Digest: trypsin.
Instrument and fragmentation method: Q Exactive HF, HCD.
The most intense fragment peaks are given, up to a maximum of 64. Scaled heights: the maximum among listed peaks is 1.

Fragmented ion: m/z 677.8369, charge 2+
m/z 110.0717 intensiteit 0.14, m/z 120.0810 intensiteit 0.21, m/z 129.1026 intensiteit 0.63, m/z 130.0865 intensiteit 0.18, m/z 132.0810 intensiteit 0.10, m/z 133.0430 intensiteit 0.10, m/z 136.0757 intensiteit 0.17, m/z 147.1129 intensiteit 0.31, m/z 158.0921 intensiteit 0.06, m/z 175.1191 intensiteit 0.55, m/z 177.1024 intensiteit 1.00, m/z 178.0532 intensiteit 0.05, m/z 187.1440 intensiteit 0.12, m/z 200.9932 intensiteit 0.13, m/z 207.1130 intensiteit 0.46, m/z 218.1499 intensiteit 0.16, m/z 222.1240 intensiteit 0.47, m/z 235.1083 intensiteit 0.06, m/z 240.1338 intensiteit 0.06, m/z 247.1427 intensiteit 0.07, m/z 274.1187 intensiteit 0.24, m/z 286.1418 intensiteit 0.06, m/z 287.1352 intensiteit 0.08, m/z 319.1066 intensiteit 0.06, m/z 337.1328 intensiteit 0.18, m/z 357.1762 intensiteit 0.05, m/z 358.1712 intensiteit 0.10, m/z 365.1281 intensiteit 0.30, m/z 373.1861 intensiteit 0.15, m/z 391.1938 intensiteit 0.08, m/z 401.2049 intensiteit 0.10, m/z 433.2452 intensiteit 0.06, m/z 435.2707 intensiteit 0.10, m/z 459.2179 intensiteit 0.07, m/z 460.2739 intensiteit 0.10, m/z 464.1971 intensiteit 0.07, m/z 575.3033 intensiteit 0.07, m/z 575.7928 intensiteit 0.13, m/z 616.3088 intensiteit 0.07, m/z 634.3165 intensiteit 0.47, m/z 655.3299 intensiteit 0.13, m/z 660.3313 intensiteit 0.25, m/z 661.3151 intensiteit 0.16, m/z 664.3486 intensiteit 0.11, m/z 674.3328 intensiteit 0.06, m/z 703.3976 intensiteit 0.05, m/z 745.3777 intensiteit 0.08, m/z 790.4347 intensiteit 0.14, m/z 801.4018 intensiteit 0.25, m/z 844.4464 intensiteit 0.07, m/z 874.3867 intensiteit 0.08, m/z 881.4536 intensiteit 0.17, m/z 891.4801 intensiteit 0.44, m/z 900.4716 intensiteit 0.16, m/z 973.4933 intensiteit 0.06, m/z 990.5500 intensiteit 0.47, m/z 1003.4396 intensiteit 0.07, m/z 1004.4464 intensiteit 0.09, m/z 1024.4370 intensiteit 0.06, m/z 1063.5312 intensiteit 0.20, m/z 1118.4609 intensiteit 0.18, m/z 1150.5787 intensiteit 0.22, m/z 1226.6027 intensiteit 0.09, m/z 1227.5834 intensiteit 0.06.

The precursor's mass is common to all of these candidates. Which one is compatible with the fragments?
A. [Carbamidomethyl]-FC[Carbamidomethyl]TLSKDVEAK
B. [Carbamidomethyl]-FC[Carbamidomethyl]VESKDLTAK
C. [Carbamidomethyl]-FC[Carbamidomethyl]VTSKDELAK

[Carbamidomethyl]-FC[Carbamidomethyl]VTSKDELAK, choice C.

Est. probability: 0.85
Ions assigned: [(147.1129, "y1+"), (218.1499, "y2+"), (460.2739, "y4+"), (575.3033, "y5+"), (703.3976, "y6+"), (790.4347, "y7+"), (891.4801, "y8+"), (990.5500, "y9+"), (1150.5787, "y10+"), (575.7928, "y10++"), (365.1281, "b2+"), (464.1971, "b3+"), (1024.4370, "b8+"), (129.1026, "y1-H2O+"), (130.0865, "y1-NH3+"), (177.1024, "a1+"), (337.1328, "a2+"), (120.0810, "immonium F"), (133.0430, "immonium C(cam)")]